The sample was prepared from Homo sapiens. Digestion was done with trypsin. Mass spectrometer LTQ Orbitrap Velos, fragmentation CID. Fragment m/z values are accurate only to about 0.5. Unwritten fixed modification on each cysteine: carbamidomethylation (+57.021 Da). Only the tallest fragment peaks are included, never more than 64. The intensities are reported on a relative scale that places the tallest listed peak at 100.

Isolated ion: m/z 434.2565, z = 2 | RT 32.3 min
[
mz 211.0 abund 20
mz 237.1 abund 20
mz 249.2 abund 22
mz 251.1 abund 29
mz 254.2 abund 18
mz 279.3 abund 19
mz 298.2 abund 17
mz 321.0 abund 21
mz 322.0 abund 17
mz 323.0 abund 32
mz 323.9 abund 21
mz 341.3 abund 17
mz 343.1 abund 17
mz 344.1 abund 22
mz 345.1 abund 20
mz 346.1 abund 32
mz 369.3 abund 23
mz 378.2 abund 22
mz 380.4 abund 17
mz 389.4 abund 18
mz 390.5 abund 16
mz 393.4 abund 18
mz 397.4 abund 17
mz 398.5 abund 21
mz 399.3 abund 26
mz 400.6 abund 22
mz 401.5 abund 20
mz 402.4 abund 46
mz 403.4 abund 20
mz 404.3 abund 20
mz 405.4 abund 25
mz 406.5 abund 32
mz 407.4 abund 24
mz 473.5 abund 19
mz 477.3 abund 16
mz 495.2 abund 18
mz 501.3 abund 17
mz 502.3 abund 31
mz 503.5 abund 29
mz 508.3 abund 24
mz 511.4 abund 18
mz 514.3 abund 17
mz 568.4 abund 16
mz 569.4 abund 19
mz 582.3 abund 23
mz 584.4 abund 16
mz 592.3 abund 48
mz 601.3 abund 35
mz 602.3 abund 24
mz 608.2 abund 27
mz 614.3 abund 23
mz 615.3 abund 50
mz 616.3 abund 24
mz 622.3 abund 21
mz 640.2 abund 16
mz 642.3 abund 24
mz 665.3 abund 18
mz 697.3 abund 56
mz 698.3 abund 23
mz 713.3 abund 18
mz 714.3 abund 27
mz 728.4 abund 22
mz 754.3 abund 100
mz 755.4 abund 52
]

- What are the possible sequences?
  - LGDSQLVK[Label:13C(6)15N(2)] [very strong, 99%]

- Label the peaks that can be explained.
  254.2 y2 | 495.2 y4 | 582.3 y5 | 614.3 b6 | 697.3 y6 | 698.3 y6 M+1 | 713.3 b7 | 754.3 y7 | 755.4 y7 M+1